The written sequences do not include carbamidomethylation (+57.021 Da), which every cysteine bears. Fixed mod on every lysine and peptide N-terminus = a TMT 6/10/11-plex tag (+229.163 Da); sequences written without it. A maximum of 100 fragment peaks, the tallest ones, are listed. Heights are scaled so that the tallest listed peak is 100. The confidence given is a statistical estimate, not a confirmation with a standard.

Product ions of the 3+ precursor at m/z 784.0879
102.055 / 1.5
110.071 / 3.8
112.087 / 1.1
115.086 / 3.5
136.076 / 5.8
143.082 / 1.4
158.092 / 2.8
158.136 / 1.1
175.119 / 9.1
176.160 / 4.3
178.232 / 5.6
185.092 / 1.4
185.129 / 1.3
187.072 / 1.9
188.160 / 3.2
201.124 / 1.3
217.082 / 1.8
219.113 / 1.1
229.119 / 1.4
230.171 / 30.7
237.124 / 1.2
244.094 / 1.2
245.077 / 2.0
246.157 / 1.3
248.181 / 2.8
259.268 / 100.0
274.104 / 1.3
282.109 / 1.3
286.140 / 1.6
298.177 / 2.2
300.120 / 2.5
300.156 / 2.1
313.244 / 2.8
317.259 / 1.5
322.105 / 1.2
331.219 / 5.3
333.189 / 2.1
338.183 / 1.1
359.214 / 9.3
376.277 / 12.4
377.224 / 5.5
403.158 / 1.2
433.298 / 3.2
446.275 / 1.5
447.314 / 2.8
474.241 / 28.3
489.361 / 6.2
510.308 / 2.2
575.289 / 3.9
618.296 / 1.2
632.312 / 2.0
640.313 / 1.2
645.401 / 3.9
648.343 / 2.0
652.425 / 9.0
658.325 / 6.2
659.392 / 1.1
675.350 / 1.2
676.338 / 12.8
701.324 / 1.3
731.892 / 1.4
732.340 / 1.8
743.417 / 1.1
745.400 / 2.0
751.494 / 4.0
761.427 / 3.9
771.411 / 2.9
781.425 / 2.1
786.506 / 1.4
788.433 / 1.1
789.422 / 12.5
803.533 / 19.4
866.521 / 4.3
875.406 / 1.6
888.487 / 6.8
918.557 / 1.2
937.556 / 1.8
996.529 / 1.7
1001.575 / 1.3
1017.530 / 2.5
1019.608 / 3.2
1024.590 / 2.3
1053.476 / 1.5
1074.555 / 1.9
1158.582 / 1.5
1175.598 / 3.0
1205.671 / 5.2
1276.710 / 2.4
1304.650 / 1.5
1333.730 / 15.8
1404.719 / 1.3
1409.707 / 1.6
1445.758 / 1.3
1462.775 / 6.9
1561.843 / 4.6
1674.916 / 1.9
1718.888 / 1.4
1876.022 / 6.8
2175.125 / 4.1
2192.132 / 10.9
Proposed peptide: EN[Deamidated]TTIVEGAGETDKISAR - 99%
Elemental formula: C93[13C]8H170N24[15N]2O37
Monoisotopic mass: 2349.2429 Da
Bond coverage: 16 of 17
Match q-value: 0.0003
Protein match: Chaperonin GroEL (groEL, P28598)
Organism: Bacillus subtilis
Precursor neutral mass: 2349.242 Da
Stretches of unproven order: G10-E11
Peaks accounted for: {"175.119": "y1", "246.157": "y2", "333.189": "y3", "446.275": "y4", "803.533": "y5", "918.557": "y6", "1019.608": "y7", "510.308": "y7^2", "1205.671": "y9", "1276.710": "y10", "1333.730": "y11", "1462.775": "y12", "731.892": "y12^2", "1561.843": "y13", "781.425": "y13^2", "1674.916": "y14", "996.529": "y17^2", "359.214": "b1", "474.241": "b2", "575.289": "b3", "676.338": "b4", "789.422": "b5", "888.487": "b6", "1017.530": "b7", "1074.555": "b8", "158.092": "y1-NH3", "786.506": "y5-NH3", "1445.758": "y12-NH3", "658.325": "b4-H2O", "771.411": "b5-H2O", "331.219": "a1", "648.343": "a4", "761.427": "a5", "286.140": "internal-VEG", "102.055": "Imm-E", "112.087": "Imm-R-NH3", "230.171": "intact tag"}

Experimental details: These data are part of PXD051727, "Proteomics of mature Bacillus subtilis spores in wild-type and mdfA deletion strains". The sample derives from Bacillus subtilis PY79. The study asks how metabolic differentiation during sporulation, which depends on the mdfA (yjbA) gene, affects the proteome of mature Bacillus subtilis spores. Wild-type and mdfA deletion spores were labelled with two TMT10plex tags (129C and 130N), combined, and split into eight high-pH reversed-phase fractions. Sample details: strain: PY79; material: mature spores; extract: high pH reversed-phase peptide fraction; fraction: 1. Proteins were subjected to digestion with trypsin. Instrument for these spectra: Orbitrap Fusion.